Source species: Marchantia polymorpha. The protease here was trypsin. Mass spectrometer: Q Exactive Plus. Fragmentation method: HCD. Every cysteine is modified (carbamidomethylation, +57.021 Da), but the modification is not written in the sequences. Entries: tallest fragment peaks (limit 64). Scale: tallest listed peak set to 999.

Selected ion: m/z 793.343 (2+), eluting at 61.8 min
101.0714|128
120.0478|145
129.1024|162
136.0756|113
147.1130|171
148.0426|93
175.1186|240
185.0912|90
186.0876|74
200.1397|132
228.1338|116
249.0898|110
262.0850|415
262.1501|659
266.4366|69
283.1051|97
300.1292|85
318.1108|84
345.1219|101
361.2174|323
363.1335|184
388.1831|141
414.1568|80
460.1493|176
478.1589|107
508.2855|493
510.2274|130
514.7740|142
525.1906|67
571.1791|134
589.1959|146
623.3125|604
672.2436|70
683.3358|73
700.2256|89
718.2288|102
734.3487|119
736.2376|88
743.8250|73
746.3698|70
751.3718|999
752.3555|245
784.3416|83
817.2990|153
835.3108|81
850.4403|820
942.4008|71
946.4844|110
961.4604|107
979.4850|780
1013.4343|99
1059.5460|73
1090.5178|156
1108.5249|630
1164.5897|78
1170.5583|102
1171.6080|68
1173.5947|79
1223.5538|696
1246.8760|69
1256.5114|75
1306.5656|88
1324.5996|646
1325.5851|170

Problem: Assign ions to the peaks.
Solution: 175.1186: y(1), 262.1501: y(2), 361.2174: y(3), 508.2855: y(4), 623.3125: y(5), 751.3718: y(6), 850.4403: y(7), 979.4850: y(8), 1108.5249: y(9), 1223.5538: y(10), 1324.5996: y(11), 262.0850: b(3), 363.1335: b(4), 478.1589: b(5), 736.2376: b(7), 835.3108: b(8), 734.3487: y(6)-NH3, 1090.5178: y(9)-H2O, 345.1219: b(4)-H2O, 460.1493: b(5)-H2O, 589.1959: b(6)-H2O, 672.2436: b(7)-CH4SO, 718.2288: b(7)-H2O, 817.2990: b(8)-H2O, 784.3416: precursor-H2O²⁺, 200.1397: internal-VQ-CO, 228.1338: internal-VQ, 249.0898: internal-M[+15.9949]T, 101.0714: imm. Q

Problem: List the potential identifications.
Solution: GGM[+15.9949]TDEEVQDFVSR (0.99)

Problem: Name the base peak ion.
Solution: m/z 751.3718, ion y(6), the last 6 residues (QDFVSR), charge 1+.

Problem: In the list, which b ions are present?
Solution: b3, b4, b5, b7 and b8.

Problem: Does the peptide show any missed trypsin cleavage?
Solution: No missed sites.